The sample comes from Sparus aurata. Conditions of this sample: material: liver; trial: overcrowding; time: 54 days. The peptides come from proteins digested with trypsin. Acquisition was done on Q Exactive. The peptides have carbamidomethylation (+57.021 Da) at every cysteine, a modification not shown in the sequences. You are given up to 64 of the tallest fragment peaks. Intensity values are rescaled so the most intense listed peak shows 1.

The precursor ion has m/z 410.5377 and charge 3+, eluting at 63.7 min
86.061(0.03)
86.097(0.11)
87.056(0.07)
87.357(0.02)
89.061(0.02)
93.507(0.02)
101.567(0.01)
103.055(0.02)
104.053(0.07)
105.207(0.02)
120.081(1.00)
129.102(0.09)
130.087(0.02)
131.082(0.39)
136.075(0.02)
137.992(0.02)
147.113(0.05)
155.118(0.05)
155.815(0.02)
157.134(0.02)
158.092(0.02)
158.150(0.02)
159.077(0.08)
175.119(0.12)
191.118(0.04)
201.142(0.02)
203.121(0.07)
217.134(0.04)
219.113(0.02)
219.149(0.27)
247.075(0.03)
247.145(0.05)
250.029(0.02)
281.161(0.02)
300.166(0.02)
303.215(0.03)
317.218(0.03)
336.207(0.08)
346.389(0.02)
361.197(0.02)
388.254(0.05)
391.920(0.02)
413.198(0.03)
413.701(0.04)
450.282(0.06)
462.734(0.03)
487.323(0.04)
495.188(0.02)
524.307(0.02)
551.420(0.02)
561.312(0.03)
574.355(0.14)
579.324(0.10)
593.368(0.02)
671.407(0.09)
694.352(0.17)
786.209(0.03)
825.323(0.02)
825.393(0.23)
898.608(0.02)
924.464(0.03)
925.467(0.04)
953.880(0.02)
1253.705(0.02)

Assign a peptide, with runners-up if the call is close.
SAFVMDEFKR, probability 0.99

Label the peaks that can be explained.
104.053 Imm-M, 120.081 Imm-F, 131.082 a2, 158.092 y1-NH3, 159.077 b2, 175.119 y1, 191.118 int AF-CO, 217.134 y3-NH3^2, 219.113 int AF, 219.149 int FV-CO, 247.075 int MD, 247.145 int FV, 281.161 y4-H2O^2, 303.215 y2, 413.198 y6^2, 450.282 y3, 462.734 y7^2, 561.312 y4-H2O, 579.324 y4, 694.352 y5, 825.393 y6, 924.464 y7

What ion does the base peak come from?
m/z 120.081: Imm-F, the immonium ion of phenylalanine.

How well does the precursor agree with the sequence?
Calculated m/z 410.5376 implies an error of +0.2 ppm.